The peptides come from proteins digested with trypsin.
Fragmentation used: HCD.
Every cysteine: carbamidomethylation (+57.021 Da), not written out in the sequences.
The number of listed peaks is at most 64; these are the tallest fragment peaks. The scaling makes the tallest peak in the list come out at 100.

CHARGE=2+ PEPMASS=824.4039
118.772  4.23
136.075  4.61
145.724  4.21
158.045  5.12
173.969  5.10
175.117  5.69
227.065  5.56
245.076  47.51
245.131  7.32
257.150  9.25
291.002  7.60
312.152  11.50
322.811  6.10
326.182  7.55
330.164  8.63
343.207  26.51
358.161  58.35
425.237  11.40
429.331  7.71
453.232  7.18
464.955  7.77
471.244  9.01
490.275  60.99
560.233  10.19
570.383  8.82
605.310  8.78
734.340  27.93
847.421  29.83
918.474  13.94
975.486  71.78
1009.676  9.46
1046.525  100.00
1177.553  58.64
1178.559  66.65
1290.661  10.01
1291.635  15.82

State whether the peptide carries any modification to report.
No.

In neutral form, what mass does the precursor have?
1646.793 Da, i.e. (m/z − 1.00728) × 2.

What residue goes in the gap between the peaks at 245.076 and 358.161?
Spacing 113.085 -> leucine or isoleucine (L/I), residue mass 113.084.

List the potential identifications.
EDILMAGALEDFPAR
Certainty: 99%

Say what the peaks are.
175.117 is y1 +R | 343.207 is y3 +PA | 490.275 is y4 +F | 605.310 is y5 +D | 734.340 is y6 +E | 847.421 is y7 +L | 918.474 is y8 +A | 975.486 is y9 +G | 1046.525 is y10 +A | 1177.553 is y11 +M | 1290.661 is y12 +L | 245.076 is b2 +ED | 358.161 is b3 +I | 471.244 is b4 +L | 326.182 is y3-NH3 | 227.065 is b2-H2O | 453.232 is b4-H2O | 330.164 is a3 | 245.131 is internal-LM | 1178.559 is y11 M+1

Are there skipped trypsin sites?
None were missed.

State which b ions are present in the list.
b2, b3 and b4.